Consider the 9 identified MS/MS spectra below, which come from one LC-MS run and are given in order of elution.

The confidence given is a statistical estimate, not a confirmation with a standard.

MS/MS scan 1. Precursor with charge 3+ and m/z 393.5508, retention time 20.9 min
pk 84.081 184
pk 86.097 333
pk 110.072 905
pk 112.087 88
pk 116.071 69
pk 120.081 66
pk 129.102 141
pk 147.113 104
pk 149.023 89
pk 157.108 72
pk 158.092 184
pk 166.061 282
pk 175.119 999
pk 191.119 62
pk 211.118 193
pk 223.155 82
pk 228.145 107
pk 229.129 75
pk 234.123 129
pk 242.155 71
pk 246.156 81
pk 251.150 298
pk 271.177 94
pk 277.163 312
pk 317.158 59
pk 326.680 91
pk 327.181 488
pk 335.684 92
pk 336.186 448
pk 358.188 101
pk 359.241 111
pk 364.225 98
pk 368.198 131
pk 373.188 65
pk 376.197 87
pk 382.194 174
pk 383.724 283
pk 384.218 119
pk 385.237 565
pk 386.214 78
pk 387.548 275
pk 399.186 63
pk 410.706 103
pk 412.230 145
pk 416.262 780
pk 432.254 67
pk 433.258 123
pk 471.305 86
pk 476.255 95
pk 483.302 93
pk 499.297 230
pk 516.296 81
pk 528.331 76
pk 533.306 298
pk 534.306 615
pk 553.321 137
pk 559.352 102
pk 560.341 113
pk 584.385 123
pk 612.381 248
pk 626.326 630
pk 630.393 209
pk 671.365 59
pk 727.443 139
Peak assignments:
ion	m/z
y1 +R	175.119
y2 +A	246.156
y3 +L	359.241
y4 +G	416.262
y5 +H	553.321
y5²⁺	277.163
y9²⁺	476.255
b2 +AR	228.145
b4 +PS	412.230
b6 +VD	626.326
b7²⁺ +H	382.194
b8²⁺ +G	410.706
y1-H2O	157.108
y1-NH3	158.092
y2-NH3	229.129
b2-NH3	211.118
b7-H2O²⁺	373.188
precursor-H2O³⁺	387.548
internal PSVD	399.186
immonium L/I	86.097
immonium H	110.072
immonium R-NH3	112.087
ID: ARPSVDHGLAR, confident
Matched intensity: 46%
Bonds covered: 7 of 10
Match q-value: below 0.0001
Measured neutral mass: 1177.631 Da

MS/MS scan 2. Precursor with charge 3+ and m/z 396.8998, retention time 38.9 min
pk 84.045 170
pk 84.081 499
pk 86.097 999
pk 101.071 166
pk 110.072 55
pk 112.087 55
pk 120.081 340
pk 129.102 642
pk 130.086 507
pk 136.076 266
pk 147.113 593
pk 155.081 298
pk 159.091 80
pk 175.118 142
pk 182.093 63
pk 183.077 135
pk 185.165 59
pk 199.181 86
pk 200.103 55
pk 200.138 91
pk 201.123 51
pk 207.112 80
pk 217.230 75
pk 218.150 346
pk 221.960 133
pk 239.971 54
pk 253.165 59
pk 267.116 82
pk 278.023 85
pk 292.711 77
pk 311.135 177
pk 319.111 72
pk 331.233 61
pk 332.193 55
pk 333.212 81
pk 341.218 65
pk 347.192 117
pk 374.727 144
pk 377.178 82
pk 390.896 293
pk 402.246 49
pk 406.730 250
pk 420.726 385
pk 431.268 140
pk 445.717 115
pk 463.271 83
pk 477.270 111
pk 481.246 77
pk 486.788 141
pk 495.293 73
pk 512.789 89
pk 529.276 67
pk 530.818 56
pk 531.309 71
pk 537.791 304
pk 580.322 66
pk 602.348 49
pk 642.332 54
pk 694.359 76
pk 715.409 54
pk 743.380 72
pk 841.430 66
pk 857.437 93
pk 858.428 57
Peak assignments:
ion	m/z
y1 +K	147.113
y2 +A	218.150
y3 +L	331.233
y6²⁺ +RNF	374.727
y7²⁺ +L	431.268
y8²⁺ +Q	495.293
y9²⁺ +A	530.818
b2 +QA	200.103
y1-H2O	129.102
y1-NH3	130.086
y2-H2O	200.138
y2-NH3	201.123
y8-NH3²⁺	486.788
b2-H2O	182.093
b2-NH3	183.077
b3-NH3	311.135
b5-NH3	580.322
b6-NH3	694.359
b6-H2O²⁺	347.192
b7-NH3	841.430
b7-H2O²⁺	420.726
b8-H2O²⁺	477.270
b9-H2O²⁺	512.789
a1	101.071
precursor-H2O³⁺	390.896
immonium Q-NH3	84.045
immonium K-NH3	84.081
immonium L/I	86.097
immonium R-NH3	112.087
immonium F	120.081
ID: QAQLRNFLAK, confident
Matched intensity: 67%
Bonds covered: 7 of 9
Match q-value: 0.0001
Measured neutral mass: 1187.678 Da

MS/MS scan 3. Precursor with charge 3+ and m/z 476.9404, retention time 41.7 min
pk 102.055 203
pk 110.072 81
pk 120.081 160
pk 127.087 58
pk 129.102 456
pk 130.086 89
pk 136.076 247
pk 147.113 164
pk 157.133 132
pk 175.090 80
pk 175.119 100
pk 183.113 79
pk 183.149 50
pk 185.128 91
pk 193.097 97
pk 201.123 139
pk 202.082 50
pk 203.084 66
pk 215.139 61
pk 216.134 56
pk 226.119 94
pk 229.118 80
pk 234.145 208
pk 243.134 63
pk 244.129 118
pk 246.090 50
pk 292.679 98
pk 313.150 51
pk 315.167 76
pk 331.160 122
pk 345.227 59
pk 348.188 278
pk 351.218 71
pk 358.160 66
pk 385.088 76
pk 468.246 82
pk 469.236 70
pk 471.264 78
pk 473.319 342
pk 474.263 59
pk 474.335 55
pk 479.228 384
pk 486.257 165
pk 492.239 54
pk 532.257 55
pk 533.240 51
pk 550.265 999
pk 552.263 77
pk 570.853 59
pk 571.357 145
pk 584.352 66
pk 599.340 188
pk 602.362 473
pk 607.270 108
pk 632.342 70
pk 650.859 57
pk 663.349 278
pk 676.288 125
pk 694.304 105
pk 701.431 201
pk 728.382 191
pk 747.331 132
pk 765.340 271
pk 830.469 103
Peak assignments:
ion	m/z
y1 +K	147.113
y4 +GLR	473.319
y5 +E	602.362
y6 +V	701.431
y6²⁺	351.218
y7 +E	830.469
y11²⁺	650.859
b2 +KD	244.129
b4 +LE	486.257
b5 +I	599.340
b6 +E	728.382
y1-H2O	129.102
y1-NH3	130.086
y5-H2O	584.352
y5-H2O²⁺	292.679
b2-H2O	226.119
b4-H2O	468.246
a2	216.134
precursor-NH3³⁺	471.264
internal DLE	358.160
immonium E	102.055
ID: KDLEIEVEGLRK, confident
Matched intensity: 37%
Bonds covered: 8 of 11
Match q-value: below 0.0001
Measured neutral mass: 1427.799 Da
Further peaks fit a co-eluting peptide: DKFTDSAIAMNSK (3+), giving y2 234.145, y3 348.188, y4 479.228, y5 550.265, b5 607.270, y6 663.349, b6 694.304, b7 765.340

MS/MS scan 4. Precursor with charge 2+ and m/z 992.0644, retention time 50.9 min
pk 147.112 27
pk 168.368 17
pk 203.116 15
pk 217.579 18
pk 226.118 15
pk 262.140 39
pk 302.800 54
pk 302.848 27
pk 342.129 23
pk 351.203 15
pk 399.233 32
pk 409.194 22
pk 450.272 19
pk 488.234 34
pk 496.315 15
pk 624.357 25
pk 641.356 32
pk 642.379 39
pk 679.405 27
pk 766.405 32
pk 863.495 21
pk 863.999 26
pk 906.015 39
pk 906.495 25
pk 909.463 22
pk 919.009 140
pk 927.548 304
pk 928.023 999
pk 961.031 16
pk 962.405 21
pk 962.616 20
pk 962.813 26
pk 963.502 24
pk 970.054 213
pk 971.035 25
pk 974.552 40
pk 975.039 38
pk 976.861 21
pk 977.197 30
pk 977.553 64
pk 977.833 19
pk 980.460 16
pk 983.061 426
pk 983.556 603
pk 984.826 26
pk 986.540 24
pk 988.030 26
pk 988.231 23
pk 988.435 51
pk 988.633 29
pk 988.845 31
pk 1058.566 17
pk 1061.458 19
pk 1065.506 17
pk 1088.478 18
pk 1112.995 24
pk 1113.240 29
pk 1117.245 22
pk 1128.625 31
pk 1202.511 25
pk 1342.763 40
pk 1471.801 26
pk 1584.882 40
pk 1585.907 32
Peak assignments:
ion	m/z
y1 +K	147.112
y11	1128.625
y13 +TI	1342.763
y14 +E	1471.801
y15 +I	1584.882
y17²⁺ +LR	927.548
b3 +ELR	399.233
b5 +IE	641.356
b17²⁺	919.009
y4-NH3	496.315
precursor-H2O²⁺	983.061
precursor-NH3²⁺	983.556
ID: ELRIETIAASSTPTPIRK, probable
Matched intensity: 40%
Bonds covered: 6 of 17
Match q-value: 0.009
Measured neutral mass: 1982.114 Da

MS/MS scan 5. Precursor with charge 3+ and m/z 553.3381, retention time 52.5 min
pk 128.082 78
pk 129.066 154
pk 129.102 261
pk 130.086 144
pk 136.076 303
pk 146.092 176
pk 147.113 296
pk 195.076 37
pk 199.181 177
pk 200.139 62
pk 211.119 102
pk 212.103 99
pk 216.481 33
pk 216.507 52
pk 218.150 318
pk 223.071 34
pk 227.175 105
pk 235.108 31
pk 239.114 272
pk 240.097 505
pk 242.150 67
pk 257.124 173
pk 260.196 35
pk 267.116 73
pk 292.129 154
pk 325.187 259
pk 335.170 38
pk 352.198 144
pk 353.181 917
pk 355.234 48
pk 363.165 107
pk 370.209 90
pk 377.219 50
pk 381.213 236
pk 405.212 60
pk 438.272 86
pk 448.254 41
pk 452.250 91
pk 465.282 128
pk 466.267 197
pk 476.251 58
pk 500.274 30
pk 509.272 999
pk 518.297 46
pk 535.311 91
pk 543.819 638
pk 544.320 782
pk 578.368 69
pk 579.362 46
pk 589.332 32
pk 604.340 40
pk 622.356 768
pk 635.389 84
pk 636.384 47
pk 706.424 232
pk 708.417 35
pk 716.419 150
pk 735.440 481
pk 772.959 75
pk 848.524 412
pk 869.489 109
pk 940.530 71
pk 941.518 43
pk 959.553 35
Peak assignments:
ion	m/z
y1 +K	147.113
y11²⁺	716.419
y12²⁺ +L	772.959
b2 +IL	227.175
b10²⁺	635.389
y1-H2O	129.102
y1-NH3	130.086
y4-H2O	500.274
a2	199.181
ID: ILFLRQQIKELEK, probable
Matched intensity: 11%
Bonds covered: 4 of 12
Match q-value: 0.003
Measured neutral mass: 1656.992 Da

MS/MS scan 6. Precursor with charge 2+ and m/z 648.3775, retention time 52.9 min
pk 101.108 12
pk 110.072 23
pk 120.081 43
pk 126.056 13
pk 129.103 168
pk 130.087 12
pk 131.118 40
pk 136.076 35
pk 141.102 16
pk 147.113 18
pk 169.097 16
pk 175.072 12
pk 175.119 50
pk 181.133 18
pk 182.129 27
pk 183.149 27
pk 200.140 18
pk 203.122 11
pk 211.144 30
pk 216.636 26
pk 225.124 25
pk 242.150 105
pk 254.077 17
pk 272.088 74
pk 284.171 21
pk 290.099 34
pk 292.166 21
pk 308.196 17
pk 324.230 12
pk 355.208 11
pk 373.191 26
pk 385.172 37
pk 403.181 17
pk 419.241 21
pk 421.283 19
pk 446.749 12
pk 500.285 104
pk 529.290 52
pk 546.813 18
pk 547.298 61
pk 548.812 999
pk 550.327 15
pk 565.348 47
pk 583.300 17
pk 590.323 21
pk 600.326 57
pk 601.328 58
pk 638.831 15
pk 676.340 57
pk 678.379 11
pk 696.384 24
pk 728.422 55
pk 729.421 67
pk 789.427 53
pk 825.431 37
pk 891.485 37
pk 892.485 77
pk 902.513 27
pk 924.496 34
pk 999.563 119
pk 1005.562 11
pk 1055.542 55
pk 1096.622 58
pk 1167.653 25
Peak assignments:
ion	m/z
y1 +R	175.119
y3 +PF	419.241
y5 +GA	547.298
y6 +E	676.340
y7 +L	789.427
y8 +L	902.513
y9 +P	999.563
y9²⁺	500.285
y10 +P	1096.622
y10²⁺	548.812
y11 +A	1167.653
b2 +KA	200.140
b2-H2O	182.129
a1	101.108
internal AP-CO	141.102
internal AP	169.097
internal PL-CO	183.149
internal PL	211.144
internal PPL	308.196
internal PLL	324.230
internal PPLL	421.283
internal PPLLE	550.327
immonium F	120.081
ID: KAPPLLEGAPFR, confident
Matched intensity: 55%
Bonds covered: 9 of 11
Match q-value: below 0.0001
Measured neutral mass: 1294.740 Da
Further peaks fit a co-eluting peptide: DSSLYKAPWAR (2+), giving b3 290.099, b4 403.181, y4 529.290, y5 600.326, y6 728.422, y7 891.485

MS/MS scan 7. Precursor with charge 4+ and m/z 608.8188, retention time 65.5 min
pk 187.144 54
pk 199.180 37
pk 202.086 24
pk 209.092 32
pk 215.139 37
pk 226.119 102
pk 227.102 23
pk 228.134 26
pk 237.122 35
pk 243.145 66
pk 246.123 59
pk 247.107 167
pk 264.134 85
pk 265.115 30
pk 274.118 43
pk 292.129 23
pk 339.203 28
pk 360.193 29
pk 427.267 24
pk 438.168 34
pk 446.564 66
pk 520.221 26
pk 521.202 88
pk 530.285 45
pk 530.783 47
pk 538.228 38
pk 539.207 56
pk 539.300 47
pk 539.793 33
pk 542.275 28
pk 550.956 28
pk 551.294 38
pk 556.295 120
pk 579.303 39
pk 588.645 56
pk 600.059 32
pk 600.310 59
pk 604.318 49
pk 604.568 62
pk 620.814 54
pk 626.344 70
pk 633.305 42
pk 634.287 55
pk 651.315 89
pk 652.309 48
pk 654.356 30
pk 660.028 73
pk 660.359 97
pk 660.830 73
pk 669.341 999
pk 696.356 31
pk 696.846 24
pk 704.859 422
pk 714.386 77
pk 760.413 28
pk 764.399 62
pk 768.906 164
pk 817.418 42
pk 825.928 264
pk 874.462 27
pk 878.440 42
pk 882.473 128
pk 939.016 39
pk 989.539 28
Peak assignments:
ion	m/z
y4	542.275
y8²⁺	556.295
y9²⁺ +E	620.814
y10²⁺ +P	669.341
y10³⁺	446.564
y11²⁺ +A	704.859
y12²⁺ +K	768.906
y13²⁺ +N	825.928
y13³⁺	550.956
y14²⁺ +L	882.473
y14³⁺	588.645
y15²⁺ +L	939.016
y15³⁺	626.344
y16²⁺ +T	989.539
y16³⁺	660.028
y17³⁺ +Y	714.386
b2 +QY	292.129
y10-NH3²⁺	660.830
y13-NH3²⁺	817.418
b2-H2O	274.118
b3-NH3	438.168
b4-H2O	538.228
b4-NH3	539.207
b5-H2O	651.315
b6-H2O	764.399
b7-H2O	878.440
a2	264.134
precursor-H2O⁴⁺	604.318
precursor-NH3⁴⁺	604.568
internal TL-CO	187.144
internal PE-H2O	209.092
internal TL	215.139
internal PE	227.102
internal LN	228.134
internal NK	243.145
internal LNKA	427.267
y13³⁺ iso1	551.294
y16³⁺ iso1	660.359
ID: QYYTLLNKAPEYLHRFYGR, confident
Matched intensity: 75%
Bonds covered: 11 of 18
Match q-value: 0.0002
Measured neutral mass: 2431.246 Da

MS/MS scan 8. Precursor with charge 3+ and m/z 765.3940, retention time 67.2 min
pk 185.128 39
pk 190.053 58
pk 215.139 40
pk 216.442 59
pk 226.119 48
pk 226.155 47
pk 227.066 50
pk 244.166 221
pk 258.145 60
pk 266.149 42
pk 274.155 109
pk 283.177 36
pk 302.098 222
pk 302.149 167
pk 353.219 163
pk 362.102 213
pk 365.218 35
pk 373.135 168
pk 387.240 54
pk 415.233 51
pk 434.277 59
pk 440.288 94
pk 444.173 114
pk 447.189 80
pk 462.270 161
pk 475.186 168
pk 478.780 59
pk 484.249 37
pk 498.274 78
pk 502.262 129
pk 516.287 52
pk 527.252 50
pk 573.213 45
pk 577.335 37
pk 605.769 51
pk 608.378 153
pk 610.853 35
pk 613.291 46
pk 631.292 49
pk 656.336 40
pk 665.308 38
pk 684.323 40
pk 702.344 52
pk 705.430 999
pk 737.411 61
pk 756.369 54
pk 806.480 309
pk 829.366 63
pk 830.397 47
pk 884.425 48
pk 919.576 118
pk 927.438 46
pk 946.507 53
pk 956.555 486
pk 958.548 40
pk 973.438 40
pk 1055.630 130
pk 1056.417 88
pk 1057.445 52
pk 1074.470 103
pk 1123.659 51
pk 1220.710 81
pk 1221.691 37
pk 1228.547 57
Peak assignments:
ion	m/z
y2 +PK	244.166
y4 +PV	440.288
y6 +PA	608.378
y7 +P	705.430
y7²⁺	353.219
y8 +T	806.480
y11 +GFL	1123.659
y12 +P	1220.710
y12²⁺	610.853
b3 +[+42.0106]-SDG	302.098
b4 +A	373.135
b5 +A	444.173
b6 +E	573.213
b8 +KQ	829.366
b11 +SGT	1074.470
b13 +PG	1228.547
y2-H2O	226.155
b2-H2O	227.066
b11-NH3	1057.445
b13-H2O²⁺	605.769
internal LT	215.139
internal EK	258.145
internal PPA	266.149
internal PGF	302.149
internal PAPV	365.218
internal PGFL	415.233
internal PPAPV	462.270
ID: [+42.0106]-SDGAAEKQSGTPGFLTPPAPVPK, confident
Matched intensity: 56%
Bonds covered: 13 of 22
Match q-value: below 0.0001
Measured neutral mass: 2293.160 Da

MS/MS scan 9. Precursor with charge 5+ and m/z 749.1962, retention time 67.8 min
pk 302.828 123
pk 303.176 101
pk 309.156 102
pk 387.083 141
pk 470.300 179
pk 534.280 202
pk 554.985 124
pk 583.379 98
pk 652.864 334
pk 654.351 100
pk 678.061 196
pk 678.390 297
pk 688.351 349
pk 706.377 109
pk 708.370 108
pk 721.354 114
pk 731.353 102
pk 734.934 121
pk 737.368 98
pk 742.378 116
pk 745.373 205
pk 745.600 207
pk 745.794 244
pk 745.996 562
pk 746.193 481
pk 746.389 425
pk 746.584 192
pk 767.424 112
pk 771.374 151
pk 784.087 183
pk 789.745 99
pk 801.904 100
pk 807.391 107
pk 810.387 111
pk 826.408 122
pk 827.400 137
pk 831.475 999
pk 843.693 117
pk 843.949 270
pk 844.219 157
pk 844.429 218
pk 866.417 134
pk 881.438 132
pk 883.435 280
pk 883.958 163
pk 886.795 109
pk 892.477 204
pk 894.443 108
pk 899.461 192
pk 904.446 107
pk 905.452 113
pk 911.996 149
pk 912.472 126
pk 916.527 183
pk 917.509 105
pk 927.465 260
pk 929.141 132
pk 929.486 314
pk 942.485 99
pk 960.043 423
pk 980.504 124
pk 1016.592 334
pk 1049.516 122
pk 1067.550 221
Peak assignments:
ion	m/z
y6	771.374
y7 +K	899.461
y9 +PA	1067.550
y9²⁺	534.280
y12²⁺ +PPN	688.351
y13²⁺ +N	745.373
y14²⁺ +I	801.904
y15²⁺ +Y	883.435
y25³⁺	929.141
b8	844.429
b22³⁺	789.745
b25³⁺ +PPN	892.477
y7-H2O	881.438
b8-H2O	826.408
b8-NH3	827.400
b18-NH3²⁺	911.996
b19-NH3²⁺	980.504
precursor-H2O⁵⁺	745.600
precursor-NH3⁵⁺	745.794
internal NPP	309.156
precursor-NH3⁵⁺ iso1	745.996
precursor-NH3⁵⁺ iso2	746.193
precursor-NH3⁵⁺ iso3	746.389
ID: QNKPTGFALGSIEGRVAIHYINPPNPAKDNFTFK, probable
Matched intensity: 40%
Bonds covered: 9 of 33
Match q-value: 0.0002
Measured neutral mass: 3740.945 Da

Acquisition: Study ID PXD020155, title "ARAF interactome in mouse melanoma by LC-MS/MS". The sample material stems from Mus musculus. The study asks which proteins bind ARAF in NRAS-mutated mouse melanoma cells. Endogenous ARAF was immunoprecipitated from ARAF-only cells (BRAF and CRAF double knockout, 5 replicates) and from control cells with shRNA knockdown of ARAF (4 replicates). The immune complexes were compared by label-free quantitative LC-MS/MS. The sample: strain: NRAS-mutated mouse melanoma cells; material: cultured melanoma cells; medium: HAM F-12 with 10% fetal bovine serum; extract: anti-ARAF immunoprecipitation, on-bead tryptic digest. The digest was prepared with trypsin. Setup: Q Exactive HF-X, HCD.